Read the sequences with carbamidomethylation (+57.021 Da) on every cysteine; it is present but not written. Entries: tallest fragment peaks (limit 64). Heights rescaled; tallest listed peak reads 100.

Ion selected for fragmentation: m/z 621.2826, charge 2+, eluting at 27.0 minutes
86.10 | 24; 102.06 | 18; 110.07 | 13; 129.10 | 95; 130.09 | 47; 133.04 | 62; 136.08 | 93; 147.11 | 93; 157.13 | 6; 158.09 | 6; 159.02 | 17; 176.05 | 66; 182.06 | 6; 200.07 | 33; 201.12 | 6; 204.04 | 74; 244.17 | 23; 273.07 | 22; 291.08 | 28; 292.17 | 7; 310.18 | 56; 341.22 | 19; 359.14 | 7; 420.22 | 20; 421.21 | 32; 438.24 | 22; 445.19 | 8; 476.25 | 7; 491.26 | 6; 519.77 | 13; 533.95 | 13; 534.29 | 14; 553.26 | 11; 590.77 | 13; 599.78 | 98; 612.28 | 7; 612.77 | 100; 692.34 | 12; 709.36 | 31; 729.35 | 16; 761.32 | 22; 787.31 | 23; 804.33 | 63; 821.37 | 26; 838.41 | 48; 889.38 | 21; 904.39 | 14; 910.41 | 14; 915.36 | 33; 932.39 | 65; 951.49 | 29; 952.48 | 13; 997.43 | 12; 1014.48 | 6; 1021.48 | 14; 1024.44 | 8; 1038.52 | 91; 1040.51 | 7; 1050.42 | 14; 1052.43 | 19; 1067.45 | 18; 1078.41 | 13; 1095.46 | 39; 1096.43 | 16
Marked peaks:
147.11	y1 +K
310.18	y2 +Y
438.24	y3 +Q
553.26	y4 +D
709.36	y5 +R
838.41	y6 +E
951.49	y7 +I
476.25	y7 2+
1038.52	y8 +S
519.77	y8 2+
204.04	b1 +[Carbamyl]-C
291.08	b2 +S
804.33	b6
932.39	b7 +Q
1095.46	b8 +Y
129.10	y1-H2O
130.09	y1-NH3
292.17	y2-H2O
420.22	y3-H2O
421.21	y3-NH3
692.34	y5-NH3
821.37	y6-NH3
273.07	b2-H2O
787.31	b6-NH3
915.36	b7-NH3
1078.41	b8-NH3
176.05	a1
612.28	precursor-H2O 2+
612.77	precursor-NH3 2+
201.12	int. SI
86.10	L/I immonium
102.06	E immonium
133.04	C(cam) immonium
136.08	Y immonium
Candidate peptides: {"[Carbamyl]-CSIERDQYK": "99%"}
Mods: carbamylation on the N-terminus
Molecular formula: C50H80N16O19S
Cleavages seen: 8 of 8
Organism: Homo sapiens
Order not shown by the fragments: none

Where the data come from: Source organism: Homo sapiens. Sample conditions: strain: U2OS; treatment: untreated; time: 0 h; extract: His10-SUMO-2 conjugate purification (denaturing). Enzyme: trypsin. The fragments were produced by HCD.